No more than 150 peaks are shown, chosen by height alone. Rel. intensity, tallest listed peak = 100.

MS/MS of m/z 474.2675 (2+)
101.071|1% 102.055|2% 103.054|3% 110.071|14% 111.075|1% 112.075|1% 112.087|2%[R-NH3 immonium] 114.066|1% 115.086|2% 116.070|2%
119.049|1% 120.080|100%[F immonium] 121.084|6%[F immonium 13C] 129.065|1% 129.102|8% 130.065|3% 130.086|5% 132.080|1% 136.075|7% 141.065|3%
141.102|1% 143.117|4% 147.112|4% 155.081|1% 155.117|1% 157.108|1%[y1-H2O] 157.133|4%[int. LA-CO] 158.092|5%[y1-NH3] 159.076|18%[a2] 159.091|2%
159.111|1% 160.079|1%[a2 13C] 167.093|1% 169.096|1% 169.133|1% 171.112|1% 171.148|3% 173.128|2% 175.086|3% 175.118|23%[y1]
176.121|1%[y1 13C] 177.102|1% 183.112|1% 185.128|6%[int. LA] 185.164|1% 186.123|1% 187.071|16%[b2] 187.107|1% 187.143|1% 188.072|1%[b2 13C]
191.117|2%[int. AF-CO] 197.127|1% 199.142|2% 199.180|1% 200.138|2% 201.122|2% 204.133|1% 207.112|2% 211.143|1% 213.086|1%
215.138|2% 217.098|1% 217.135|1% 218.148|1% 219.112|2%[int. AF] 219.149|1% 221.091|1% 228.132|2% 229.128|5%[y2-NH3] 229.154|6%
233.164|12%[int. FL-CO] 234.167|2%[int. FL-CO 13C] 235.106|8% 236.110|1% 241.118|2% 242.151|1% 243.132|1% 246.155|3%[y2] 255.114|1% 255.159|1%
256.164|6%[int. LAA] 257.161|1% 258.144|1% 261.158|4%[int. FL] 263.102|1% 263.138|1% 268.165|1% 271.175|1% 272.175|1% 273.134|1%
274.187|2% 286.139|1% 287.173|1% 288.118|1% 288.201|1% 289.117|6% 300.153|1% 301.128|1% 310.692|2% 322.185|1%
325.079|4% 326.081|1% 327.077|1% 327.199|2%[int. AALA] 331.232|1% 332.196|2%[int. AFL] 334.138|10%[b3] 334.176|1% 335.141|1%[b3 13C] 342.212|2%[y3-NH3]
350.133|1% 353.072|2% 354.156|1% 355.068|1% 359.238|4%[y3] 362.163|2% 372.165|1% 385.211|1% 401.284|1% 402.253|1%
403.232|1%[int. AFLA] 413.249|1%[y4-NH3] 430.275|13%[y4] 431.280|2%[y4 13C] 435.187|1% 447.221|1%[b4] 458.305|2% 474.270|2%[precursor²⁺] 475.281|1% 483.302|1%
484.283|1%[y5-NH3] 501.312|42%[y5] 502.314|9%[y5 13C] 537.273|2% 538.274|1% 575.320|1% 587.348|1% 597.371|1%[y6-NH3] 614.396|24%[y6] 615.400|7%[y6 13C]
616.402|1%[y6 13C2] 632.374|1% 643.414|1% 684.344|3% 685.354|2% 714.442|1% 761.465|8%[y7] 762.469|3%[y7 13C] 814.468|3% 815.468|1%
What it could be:
1) DAFLAALAR (confidence 0.99)
Modified residues: none | Theoretical neutral mass: 946.5236 Da | Explained intensity: 64% | Order taken from the database: D1-A2

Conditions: The sample was digested using trypsin. Instrument used: Q Exactive HF. Fragmentation used: HCD.